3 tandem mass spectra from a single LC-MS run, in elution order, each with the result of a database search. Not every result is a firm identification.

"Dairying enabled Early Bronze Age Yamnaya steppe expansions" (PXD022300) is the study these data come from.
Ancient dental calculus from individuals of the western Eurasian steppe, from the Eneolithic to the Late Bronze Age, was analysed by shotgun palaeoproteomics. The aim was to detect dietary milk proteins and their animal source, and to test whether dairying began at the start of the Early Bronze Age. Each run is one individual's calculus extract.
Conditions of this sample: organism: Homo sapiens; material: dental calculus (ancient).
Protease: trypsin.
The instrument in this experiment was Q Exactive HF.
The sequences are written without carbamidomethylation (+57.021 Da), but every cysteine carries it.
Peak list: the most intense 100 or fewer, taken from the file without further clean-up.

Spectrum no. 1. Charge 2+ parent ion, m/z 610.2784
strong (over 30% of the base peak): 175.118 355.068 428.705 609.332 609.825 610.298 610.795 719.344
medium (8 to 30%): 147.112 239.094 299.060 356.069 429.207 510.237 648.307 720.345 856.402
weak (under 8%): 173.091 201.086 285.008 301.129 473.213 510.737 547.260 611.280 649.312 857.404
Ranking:
1. AEYHATGWER, near certain
Chemical formula: C54H74N16O17
Explained intensity: 41%
Precursor neutral mass: 1218.542 Da
Order not fixed by the main ion series: A1-E2, G7-E9
Peak assignments: a2 = 173.091 | y1 = 175.118 | b2 = 201.086 | int. YH = 301.129 | y7(2+) = 428.705 | y7(2+)+i = 429.207 | y3-NH3 = 473.213 | y8(2+) = 510.237 | y8(2+)+i = 510.737 | y4 = 547.260 | y5 = 648.307 | y5+i = 649.312 | y6 = 719.344 | y6+i = 720.345 | y7 = 856.402 | y7+i = 857.404

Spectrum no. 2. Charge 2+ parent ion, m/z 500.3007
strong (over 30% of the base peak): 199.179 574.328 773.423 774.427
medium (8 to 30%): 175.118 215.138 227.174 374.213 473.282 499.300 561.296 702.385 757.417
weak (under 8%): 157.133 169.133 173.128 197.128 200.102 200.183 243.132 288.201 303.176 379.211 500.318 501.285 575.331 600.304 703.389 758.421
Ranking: unidentified
Precursor neutral mass: 998.587 Da

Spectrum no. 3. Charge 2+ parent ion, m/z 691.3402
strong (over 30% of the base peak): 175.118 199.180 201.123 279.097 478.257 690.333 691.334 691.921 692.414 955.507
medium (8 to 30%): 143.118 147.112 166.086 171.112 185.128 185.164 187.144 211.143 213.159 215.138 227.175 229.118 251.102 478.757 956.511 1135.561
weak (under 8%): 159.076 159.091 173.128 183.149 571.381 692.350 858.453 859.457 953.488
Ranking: no confident match
Precursor neutral mass: 1380.666 Da